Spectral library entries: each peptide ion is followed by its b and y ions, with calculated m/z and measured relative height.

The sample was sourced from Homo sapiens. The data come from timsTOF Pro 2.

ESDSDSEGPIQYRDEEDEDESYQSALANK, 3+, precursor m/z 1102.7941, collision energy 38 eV
[516.314, 100.0] y5
[1041.406, 96.8] b18++
[731.405, 92.0] y7
[534.168, 90.5] b5
[1081.461, 82.5] y18++
[1145.491, 77.8] y19++
[261.156, 71.4] y2
[1279.070, 71.4] y22++
[332.109, 68.3] b3
[981.500, 63.5] y9
[750.242, 57.1] b7
[1250.559, 42.8] y21++
[332.193, 38.1] y3
[603.346, 38.1] y6
[445.277, 36.5] y4
[807.264, 36.5] b8
[1145.459, 19.0] b11

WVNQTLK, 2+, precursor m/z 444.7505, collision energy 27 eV
[603.346, 100.0] y5
[702.414, 87.0] y6
[489.303, 70.3] y4
[361.245, 54.1] y3
[400.198, 31.3] b3
[260.197, 29.2] y2
[629.304, 19.5] b5

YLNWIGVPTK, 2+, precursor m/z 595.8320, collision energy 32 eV
[345.213, 100.0] y3
[501.303, 56.9] y5
[914.509, 50.2] y8
[800.466, 40.6] y7
[444.282, 33.1] y4
[391.198, 26.0] b3
[577.277, 25.1] b4
[614.387, 22.2] y6
[277.155, 19.7] b2
[747.382, 9.6] b6
[690.361, 5.9] b5
[248.160, 5.0] y2
[1027.594, 4.2] y9

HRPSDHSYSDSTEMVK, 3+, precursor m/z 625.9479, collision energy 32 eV
[365.673, 100.0] b6++
[593.279, 92.2] b5
[534.236, 80.5] b9++
[409.189, 72.7] b7++
[573.753, 72.7] y10++
[685.790, 71.4] b12++
[506.264, 70.1] y4
[377.222, 66.2] y3
[743.312, 66.2] y13++
[297.143, 64.9] b5++
[246.181, 61.0] y2
[294.167, 61.0] b2
[865.365, 58.4] b15++
[642.282, 57.1] y11++
[750.311, 55.9] b13++
[591.750, 53.2] b10++
[815.831, 53.2] b14++
[694.344, 48.0] y6
[391.220, 36.4] b3
[635.266, 32.5] b11++
[607.312, 31.2] y5
[896.403, 29.9] y8
[1146.498, 28.6] y10
[817.370, 14.3] b7
[1067.465, 14.3] b9
[809.371, 13.0] y7
[1059.466, 13.0] y9

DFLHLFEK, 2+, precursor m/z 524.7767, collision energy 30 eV
[673.367, 100.0] y5
[536.308, 83.1] y4
[513.246, 78.2] b4
[786.451, 46.7] y6
[423.224, 23.2] y3
[626.330, 19.0] b5
[376.187, 16.6] b3
[902.441, 16.6] b7
[933.519, 9.7] y7
[263.103, 8.3] b2
[773.398, 3.5] b6

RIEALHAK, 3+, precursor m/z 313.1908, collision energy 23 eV
[399.235, 100.0] b3
[468.293, 84.8] y4
[270.192, 70.9] b2
[470.272, 70.9] b4
[583.356, 55.7] b5
[355.209, 49.4] y3
[539.330, 40.5] y5
[668.373, 29.1] y6

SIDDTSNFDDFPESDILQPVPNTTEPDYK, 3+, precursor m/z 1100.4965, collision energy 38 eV
[431.177, 100.0] b4
[694.838, 98.2] y12++
[1022.000, 98.2] y18++
[522.256, 94.5] y4
[1163.558, 85.4] y10
[1260.611, 76.4] y11
[630.809, 74.6] y11++
[1095.534, 72.7] y19++
[733.300, 65.5] b7
[532.748, 60.0] y9++
[751.380, 52.7] y13++
[532.225, 49.1] b5
[1064.490, 47.3] y9
[967.437, 21.8] y8
[853.394, 20.0] y7